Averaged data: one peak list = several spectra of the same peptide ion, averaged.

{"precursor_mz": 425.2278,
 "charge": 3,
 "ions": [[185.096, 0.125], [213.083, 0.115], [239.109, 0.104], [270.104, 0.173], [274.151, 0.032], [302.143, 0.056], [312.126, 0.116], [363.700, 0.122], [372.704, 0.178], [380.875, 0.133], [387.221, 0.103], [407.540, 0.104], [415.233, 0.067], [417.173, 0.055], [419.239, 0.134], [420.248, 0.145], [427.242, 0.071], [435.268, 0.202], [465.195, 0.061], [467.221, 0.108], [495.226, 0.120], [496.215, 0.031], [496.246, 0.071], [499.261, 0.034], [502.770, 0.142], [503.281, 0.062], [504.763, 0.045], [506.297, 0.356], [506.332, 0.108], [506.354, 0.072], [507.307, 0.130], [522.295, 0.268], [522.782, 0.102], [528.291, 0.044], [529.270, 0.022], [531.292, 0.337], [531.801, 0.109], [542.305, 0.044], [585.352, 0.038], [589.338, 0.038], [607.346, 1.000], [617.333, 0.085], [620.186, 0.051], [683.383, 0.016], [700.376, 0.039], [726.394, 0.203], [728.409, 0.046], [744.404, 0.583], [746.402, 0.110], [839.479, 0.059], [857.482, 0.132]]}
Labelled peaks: b2 = 213.083, internal HT = 239.109, b3 = 270.104, internal PGF = 302.143, y6-H2O++ = 363.700, y6++ = 372.704, internal PGFI = 415.233, b4 = 417.173, y7-H2O++ = 420.248, y3 = 435.268, internal FIHT = 499.261, y8++ = 502.770, y4 = 506.297, y4 isotope = 507.307, y9-H2O++ = 522.295, y9-NH3++ = 522.782, y9++ = 531.292, y9++ isotope = 531.801, y5-H2O = 589.338, y5 = 607.346, y6-H2O = 726.394, y6 = 744.404, y7-H2O = 839.479, y7 = 857.482
Candidates, best first:
- DPGFIHTAFLR (0.99)
Monoisotopic mass: 1272.6615 Da

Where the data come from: Biological source: Zea mays. Fragmentation used: CID.